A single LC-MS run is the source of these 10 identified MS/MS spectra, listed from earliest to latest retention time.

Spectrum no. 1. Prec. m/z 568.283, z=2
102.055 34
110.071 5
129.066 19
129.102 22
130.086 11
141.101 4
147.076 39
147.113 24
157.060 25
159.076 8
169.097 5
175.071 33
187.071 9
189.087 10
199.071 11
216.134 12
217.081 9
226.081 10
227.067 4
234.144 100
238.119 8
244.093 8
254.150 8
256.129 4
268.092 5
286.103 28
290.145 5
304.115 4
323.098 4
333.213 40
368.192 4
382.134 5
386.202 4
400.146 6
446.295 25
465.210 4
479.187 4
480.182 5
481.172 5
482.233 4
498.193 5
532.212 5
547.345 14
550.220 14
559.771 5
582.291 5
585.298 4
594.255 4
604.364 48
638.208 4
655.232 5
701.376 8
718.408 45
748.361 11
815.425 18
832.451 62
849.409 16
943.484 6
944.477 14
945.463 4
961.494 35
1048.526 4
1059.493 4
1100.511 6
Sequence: SSENNGTLVSK
Reliability: very high
Formula: C45H78N14O20
Explained intensity: 77%
Matched peaks:
102.055 imm(E)
129.102 y1-18
130.086 y1-17
147.076 a2
147.113 y1
157.060 b2-18
159.076 int(GT)
175.071 b2
189.087 int(SE-28)
199.071 int(SE-18)
216.134 y2-18
217.081 int(SE)
226.081 int(EN-18)
234.144 y2
244.093 int(EN)
286.103 b3-18
304.115 b3
333.213 y3
386.202 int(NGTL)
400.146 b4-18
446.295 y4
547.345 y5
559.771 prec-17^2
604.364 y6
701.376 y7-17
718.408 y7
815.425 y8-17
832.451 y8
943.484 y9-18
961.494 y9
1048.526 y10

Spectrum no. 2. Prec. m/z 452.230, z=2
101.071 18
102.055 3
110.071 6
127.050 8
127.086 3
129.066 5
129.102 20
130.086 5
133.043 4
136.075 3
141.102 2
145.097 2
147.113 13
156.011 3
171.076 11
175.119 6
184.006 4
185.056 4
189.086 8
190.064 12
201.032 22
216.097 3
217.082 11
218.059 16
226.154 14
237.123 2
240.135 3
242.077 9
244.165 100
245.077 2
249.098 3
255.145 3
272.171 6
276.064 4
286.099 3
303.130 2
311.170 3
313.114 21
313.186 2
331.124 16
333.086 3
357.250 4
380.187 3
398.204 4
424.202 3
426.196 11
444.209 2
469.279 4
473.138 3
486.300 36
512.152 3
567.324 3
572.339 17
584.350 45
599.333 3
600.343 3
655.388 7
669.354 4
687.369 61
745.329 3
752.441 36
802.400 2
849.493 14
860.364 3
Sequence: TDSNPTLR
Reliability: very high
Formula: C36H62N12O15
Explained intensity: 21%
Matched peaks:
175.119 y1
189.086 a2
217.082 b2
286.099 b3-18
469.279 y4-17
486.300 y4
600.343 y5
669.354 y6-18
687.369 y6
802.400 y7

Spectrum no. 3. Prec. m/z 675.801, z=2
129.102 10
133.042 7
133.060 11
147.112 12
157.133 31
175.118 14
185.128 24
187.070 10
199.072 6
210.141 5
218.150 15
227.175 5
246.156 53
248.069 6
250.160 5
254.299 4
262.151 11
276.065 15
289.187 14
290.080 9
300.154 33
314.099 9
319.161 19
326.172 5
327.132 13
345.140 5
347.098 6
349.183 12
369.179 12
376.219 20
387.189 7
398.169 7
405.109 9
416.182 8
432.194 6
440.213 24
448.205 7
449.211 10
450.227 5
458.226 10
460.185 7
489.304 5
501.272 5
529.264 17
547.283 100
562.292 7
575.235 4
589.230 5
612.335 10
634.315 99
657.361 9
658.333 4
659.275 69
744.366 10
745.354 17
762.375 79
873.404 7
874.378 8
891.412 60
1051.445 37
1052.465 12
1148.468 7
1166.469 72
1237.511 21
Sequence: LADC[Carbamidomethyl]EQSPTSSR
Reliability: very high
Formula: C52H87N17O23S
Explained intensity: 61%
Matched peaks:
133.042 imm(C(cam))
157.133 a2
175.118 y1
185.128 b2
187.070 int(AD)
248.069 int(DC[Carbamidomethyl]-28)
262.151 y2
276.065 int(DC[Carbamidomethyl])
290.080 int(C[Carbamidomethyl]E)
300.154 b3
327.132 int(EQS-18)
345.140 int(EQS)
347.098 int(ADC[Carbamidomethyl])
349.183 y3
405.109 int(DC[Carbamidomethyl]E)
450.227 y4
460.185 b4
547.283 y5
589.230 b5
634.315 y6
744.366 y7-18
762.375 y7
873.404 y8-18
891.412 y8
1051.445 y9
1148.468 y10-18
1166.469 y10
1237.511 y11

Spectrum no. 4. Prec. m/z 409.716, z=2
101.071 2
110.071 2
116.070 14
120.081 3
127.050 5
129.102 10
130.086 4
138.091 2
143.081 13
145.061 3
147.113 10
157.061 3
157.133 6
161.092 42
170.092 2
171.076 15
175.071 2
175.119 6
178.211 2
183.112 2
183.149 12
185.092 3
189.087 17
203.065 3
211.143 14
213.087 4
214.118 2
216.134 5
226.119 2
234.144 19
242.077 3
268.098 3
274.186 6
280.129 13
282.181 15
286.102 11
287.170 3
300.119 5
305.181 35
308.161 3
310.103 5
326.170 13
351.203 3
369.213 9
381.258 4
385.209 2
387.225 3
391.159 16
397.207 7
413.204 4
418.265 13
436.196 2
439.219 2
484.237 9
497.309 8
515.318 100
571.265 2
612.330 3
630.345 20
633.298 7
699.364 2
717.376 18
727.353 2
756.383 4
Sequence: TSDPLASK
Reliability: very high
Formula: C34H59N9O14
Explained intensity: 74%
Matched peaks:
129.102 y1-18
130.086 y1-17
147.113 y1
161.092 a2
171.076 b2-18
175.071 int(SD-28)
183.149 int(PL-28)
185.092 int(DP-28)
189.087 b2
203.065 int(SD)
211.143 int(PL)
213.087 int(DP)
216.134 y2-18
234.144 y2
282.181 int(PLA)
286.102 b3-18
287.170 y3-18
300.119 int(SDP)
305.181 y3
326.170 int(DPL)
369.213 int(PLAS)
397.207 int(DPLA)
413.204 int(SDPL)
418.265 y4
497.309 y5-18
515.318 y5
612.330 y6-18
630.345 y6
699.364 y7-18
717.376 y7

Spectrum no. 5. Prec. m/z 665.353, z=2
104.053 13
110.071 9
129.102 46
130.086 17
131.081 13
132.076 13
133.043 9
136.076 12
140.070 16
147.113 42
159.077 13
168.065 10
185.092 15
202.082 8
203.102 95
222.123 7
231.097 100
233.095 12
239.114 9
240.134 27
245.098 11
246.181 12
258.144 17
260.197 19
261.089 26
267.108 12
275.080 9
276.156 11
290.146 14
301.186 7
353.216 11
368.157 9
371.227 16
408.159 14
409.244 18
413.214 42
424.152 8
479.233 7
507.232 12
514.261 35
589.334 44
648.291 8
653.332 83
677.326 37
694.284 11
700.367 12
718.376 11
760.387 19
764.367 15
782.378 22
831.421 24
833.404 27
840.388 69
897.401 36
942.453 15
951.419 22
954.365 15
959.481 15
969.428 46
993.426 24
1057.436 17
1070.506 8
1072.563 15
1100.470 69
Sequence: EKLQAANAEDIK
Reliability: very high
Formula: C56H96N16O21
Explained intensity: 20%
Matched peaks:
129.102 y1-18
130.086 y1-17
147.113 y1
240.134 b2-18
258.144 b2
260.197 y2
353.216 b3-18
371.227 b3
760.387 y7
831.421 y8
942.453 y9-17
959.481 y9
1070.506 b10
1072.563 y10

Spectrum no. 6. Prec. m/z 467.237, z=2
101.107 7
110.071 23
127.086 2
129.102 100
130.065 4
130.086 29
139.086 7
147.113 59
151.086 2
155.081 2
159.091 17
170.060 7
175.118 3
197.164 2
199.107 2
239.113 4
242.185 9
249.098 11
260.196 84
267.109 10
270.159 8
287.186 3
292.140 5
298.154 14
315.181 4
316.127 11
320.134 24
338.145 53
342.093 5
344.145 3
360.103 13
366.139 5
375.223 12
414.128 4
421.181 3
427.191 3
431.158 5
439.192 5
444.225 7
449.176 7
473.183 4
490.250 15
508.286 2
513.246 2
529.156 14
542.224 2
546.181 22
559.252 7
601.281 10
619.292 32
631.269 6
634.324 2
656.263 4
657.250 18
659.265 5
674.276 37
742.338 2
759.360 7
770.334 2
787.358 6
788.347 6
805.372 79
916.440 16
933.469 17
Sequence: KWEDDLK
Reliability: very high
Formula: C42H64N10O14
Explained intensity: 71%
Matched peaks:
101.107 a1
129.102 y1-18
130.086 y1-17
147.113 y1
159.091 imm(W)
242.185 y2-18
260.196 y2
287.186 a2
298.154 b2-17
315.181 b2
316.127 int(WE)
342.093 int(EDD-18)
344.145 int(DDL)
360.103 int(EDD)
375.223 y3
431.158 int(WED)
444.225 b3
490.250 y4
542.224 b4-17
546.181 int(WEDD)
559.252 b4
601.281 y5-18
619.292 y5
656.263 b5-18
657.250 b5-17
674.276 b5
770.334 b6-17
787.358 b6
788.347 y6-17
805.372 y6
933.469 prec

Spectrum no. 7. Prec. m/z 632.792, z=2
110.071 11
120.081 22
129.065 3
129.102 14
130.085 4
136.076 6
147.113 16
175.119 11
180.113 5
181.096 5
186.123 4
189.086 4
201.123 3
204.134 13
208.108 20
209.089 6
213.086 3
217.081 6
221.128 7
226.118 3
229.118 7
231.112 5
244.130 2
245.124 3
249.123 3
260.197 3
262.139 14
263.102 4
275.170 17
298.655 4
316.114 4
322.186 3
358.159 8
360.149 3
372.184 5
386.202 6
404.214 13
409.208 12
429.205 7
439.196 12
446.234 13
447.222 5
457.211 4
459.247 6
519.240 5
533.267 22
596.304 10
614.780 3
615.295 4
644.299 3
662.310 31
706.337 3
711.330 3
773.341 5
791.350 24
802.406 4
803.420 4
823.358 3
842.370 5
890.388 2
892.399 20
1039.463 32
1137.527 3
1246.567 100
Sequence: QPFTEESPSSR
Reliability: very high
Formula: C53H81N15O21
Explained intensity: 37%
Matched peaks:
120.081 imm(F)
175.119 y1
208.108 b2-18
209.089 b2-17
226.118 b2
245.124 y2-17
429.205 y4-17
446.234 y4
457.211 b4-17
533.267 y5
644.299 y6-18
662.310 y6
773.341 y7-18
791.350 y7
892.399 y8
1039.463 y9

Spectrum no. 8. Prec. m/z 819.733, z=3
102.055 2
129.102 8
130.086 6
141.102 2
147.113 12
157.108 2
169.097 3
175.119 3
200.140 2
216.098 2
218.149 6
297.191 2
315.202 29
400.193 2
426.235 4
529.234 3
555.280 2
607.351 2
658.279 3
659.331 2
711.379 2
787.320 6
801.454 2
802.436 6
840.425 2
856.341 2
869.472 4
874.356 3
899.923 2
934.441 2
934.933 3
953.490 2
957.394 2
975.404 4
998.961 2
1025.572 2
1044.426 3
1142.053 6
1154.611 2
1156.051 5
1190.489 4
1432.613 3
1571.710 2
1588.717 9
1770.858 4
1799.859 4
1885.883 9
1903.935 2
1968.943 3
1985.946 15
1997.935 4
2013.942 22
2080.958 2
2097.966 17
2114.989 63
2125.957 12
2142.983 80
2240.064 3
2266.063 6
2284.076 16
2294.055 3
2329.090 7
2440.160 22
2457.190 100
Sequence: RNEEEESTSQIERPLSQEPAK
Reliability: very high
Formula: C100H165N31O41
Explained intensity: 79%
Matched peaks:
102.055 imm(E)
129.102 y1-18
130.086 y1-17
141.102 int(PA-28)
147.113 y1
169.097 int(PA)
200.140 y2-18
216.098 int(SQ)
218.149 y2
297.191 y3-18
315.202 y3
400.193 b3
426.235 y4-18
529.234 b4
555.280 y5-17
658.279 b5
659.331 y6
787.320 b6
856.341 b7-18
869.472 y8
874.356 b7
899.923 b15^2
934.441 b16-18^2
934.933 b16-17^2
957.394 b8-18
975.404 b8
998.961 b17-17^2
1025.572 y9
1044.426 b9-18
1154.611 y10
1156.051 b20^2
1190.489 b10
1432.613 b12
1588.717 b13
1885.883 b16
1985.946 a17
2013.942 b17
2114.989 a18
2125.957 b18-17
2142.983 b18
2294.055 b20-17
2457.190 prec

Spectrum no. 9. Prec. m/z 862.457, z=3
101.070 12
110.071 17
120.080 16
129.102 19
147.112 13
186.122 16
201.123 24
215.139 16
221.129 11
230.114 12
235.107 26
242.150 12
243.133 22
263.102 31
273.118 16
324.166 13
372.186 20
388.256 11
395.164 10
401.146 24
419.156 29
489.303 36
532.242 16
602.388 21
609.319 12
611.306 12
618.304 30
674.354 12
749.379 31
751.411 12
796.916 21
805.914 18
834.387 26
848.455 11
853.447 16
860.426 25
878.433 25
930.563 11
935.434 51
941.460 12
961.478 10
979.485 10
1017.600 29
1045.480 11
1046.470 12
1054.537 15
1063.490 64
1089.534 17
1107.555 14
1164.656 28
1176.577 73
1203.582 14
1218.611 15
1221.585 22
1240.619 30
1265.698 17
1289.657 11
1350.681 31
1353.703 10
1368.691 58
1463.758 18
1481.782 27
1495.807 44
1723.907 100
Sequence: EQLQHLETQNVTFSSQILTLQK
Reliability: very high
Formula: C113H185N31O38
Explained intensity: 31%
Matched peaks:
101.070 imm(Q)
110.071 imm(H)
120.080 imm(F)
129.102 y1-18
147.112 y1
230.114 a2
388.256 y3
489.303 y4
602.388 y5
611.306 b10^2
618.304 b5-18
749.379 b6
860.426 b7-18
878.433 b7
930.563 y8
961.478 b8-18
979.485 b8
1017.600 y9
1089.534 b9-18
1107.555 b9
1164.656 y10
1203.582 b10-18
1221.585 b10
1265.698 y11

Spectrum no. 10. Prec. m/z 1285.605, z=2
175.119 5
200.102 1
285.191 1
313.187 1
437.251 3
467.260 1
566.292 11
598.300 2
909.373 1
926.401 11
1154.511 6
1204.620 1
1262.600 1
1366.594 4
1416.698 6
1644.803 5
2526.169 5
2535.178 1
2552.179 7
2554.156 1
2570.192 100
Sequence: AAGLATMISTMRPDIDNMDEYVR
Reliability: high
Formula: C107H176N30O37S3
Explained intensity: 91%
Matched peaks:
175.119 y1
200.102 b3
285.191 a4
313.187 b4
437.251 y3
467.260 b6-18
566.292 y4
598.300 b7-18
909.373 y7-17
926.401 y7
1154.511 y9
1204.620 b12
1366.594 y11
1416.698 b14
1644.803 b16
2570.192 prec

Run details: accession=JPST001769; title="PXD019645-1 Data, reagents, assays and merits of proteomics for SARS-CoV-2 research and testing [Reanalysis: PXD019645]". Cell line proteomes, likely fractionated for deep coverage and in part stable isotope labelled; LC-MS/MS on Orbitrap Fusion Lumos; reprocessed with MaxQuant. The protease here was trypsin. The data come from Orbitrap Fusion Lumos.